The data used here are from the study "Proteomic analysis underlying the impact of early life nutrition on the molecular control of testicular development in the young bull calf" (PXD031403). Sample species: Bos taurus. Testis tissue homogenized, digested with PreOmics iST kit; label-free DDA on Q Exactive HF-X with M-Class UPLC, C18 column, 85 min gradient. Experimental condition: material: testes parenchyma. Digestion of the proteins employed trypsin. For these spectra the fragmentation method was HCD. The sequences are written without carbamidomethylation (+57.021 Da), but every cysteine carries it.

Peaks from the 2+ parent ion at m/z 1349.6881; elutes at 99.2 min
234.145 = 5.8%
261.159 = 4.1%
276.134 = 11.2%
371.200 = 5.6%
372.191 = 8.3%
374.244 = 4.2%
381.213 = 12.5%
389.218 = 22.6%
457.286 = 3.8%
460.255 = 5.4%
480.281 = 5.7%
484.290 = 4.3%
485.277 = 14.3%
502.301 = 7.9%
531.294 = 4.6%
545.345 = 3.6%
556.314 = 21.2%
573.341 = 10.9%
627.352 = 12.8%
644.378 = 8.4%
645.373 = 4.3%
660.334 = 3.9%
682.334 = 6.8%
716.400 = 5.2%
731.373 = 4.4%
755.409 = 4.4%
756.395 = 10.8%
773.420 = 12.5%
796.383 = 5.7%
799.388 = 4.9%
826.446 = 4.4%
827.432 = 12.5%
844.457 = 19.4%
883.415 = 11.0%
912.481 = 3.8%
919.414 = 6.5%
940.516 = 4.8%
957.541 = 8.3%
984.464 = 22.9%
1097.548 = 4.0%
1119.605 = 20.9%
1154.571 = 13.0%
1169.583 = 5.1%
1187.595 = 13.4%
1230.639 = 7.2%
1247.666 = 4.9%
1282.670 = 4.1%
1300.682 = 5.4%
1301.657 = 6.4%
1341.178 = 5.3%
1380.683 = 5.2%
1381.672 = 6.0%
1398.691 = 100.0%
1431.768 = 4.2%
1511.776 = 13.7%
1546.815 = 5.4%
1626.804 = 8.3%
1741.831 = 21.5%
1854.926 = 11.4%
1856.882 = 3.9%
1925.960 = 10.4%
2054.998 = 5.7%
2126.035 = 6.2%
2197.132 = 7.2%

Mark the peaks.
234.145 → y2
381.213 → y3
480.281 → y4
682.334 → y6
796.383 → y7
883.415 → y8
984.464 → y9
1097.548 → y10
1154.571 → y11
1398.691 → y13
1511.776 → y14
756.395 → y14++
1626.804 → y15
1741.831 → y16
1854.926 → y17
1925.960 → y18
2054.998 → y19
2126.035 → y20
276.134 → b2
389.218 → b3
502.301 → b4
573.341 → b5
644.378 → b6
773.420 → b7
844.457 → b8
957.541 → b9
1187.595 → b11
1300.682 → b12
1381.672 → y13-NH3
372.191 → b3-NH3
484.290 → b4-H2O
485.277 → b4-NH3
556.314 → b5-NH3
627.352 → b6-NH3
755.409 → b7-H2O
826.446 → b8-H2O
827.432 → b8-NH3
940.516 → b9-NH3
1169.583 → b11-H2O
1282.670 → b12-H2O
545.345 → a5
1341.178 → precursor-NH3++
261.159 → int(FL)
374.244 → int(FLL)

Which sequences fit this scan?
QFLLAAEAIDDIPFGITSNSDVFSK (0.99)

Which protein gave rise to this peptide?
Protein disulfide-isomerase (P4HB, F6Q9Q9), residues 228 to 252.

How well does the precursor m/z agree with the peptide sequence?
Expected m/z 1349.6842; deviation +2.9 ppm.

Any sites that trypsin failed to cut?
Missed sites: 0.

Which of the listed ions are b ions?
b2, b3, b4, b5, b6, b7, b8, b9, b11 and b12.